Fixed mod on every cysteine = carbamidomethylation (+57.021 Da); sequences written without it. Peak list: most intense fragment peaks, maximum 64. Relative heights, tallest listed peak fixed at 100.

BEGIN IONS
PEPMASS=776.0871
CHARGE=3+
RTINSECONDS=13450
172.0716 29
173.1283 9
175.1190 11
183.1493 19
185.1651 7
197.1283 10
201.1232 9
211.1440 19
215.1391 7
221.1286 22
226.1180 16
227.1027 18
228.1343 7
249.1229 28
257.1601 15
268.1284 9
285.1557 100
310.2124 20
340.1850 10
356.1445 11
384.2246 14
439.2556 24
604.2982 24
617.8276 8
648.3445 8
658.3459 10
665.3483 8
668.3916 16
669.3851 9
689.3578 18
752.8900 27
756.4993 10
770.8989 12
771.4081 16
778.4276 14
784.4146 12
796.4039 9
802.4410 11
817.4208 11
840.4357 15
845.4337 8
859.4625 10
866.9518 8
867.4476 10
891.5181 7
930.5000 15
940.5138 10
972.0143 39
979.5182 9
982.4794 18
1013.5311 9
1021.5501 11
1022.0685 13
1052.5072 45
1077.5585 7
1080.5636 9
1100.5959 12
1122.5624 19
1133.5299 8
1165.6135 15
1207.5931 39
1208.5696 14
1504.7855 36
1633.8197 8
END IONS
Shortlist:
- NGIVPIVEPEILPDGDHDLKR 99%
Calculated mass: 2325.2329 Da
Error: +2.8 ppm
Explained intensity: 48%
Bond coverage: 11 of 20
Observed mass: 2325.239 Da
Residues the ladder does not order: N1-G2, P5-I6, P9-I11, P13-D14, G15-D16, H17-K20
Annotated peaks: 285.1557 = b3, 1052.5072 = y9, 972.0143 = y17 2+, 1504.7855 = y13, 172.0716 = b2, 752.8900 = y13 2+, 439.2556 = internal PIVE, 310.2124 = internal IVP, 668.3916 = y5, 840.4357 = y7, 257.1601 = a3, 1165.6135 = y10, 384.2246 = b4, 1021.5501 = y18 2+, 356.1445 = internal EPE, 175.1190 = y1, 817.4208 = y14 2+, 340.1850 = internal PEI, 867.4476 = y15 2+ M+1, 268.1284 = b3-NH3, 1633.8197 = y14, 665.3483 = internal PIVEPE, 866.9518 = y15 2+

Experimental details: Taxon: Homo sapiens. Conditions of this sample: material: peripheral blood mononuclear cell nuclear extract; treatment: none (nuclear proteome); extract: nuclear extract, FASP digest; method: label-free, SAX fractionation; fraction: SAX pH 8. Method used for fragmentation: HCD.